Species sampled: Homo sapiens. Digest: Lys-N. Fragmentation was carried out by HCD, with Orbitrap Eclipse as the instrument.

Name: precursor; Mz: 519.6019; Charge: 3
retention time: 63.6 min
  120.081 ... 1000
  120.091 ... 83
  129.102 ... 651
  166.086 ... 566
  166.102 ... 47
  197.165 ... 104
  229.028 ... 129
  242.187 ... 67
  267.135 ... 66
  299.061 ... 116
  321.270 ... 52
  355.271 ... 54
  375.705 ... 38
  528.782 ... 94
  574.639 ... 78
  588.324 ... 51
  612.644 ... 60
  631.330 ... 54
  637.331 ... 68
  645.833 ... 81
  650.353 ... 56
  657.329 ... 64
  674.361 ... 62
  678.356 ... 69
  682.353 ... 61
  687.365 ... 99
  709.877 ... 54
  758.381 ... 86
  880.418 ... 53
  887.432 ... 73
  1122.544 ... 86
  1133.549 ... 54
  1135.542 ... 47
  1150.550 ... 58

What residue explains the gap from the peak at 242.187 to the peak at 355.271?
The difference is 113.084, which corresponds to leucine or isoleucine (L/I), residue mass 113.084.

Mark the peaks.
F immonium at 120.08 | y(1) at 166.09 | b(2) at 242.19 | y(2) at 267.14 | b(3) at 355.27 | b(9) 2+ at 528.78 | b(11)-NH3 2+ at 637.33 | b(11) 2+ at 645.83 | y(5) at 657.33 | b(12)-H2O 2+ at 687.37 | y(6) at 758.38 | y(7) at 887.43

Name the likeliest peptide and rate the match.
KLLEGEETRFSTF
P(correct): 0.99

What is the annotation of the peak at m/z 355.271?
m/z 355.271 represents b(3), namely the first 3 residues (KLL), charge 1+.

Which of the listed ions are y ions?
y1, y2, y5, y6 and y7.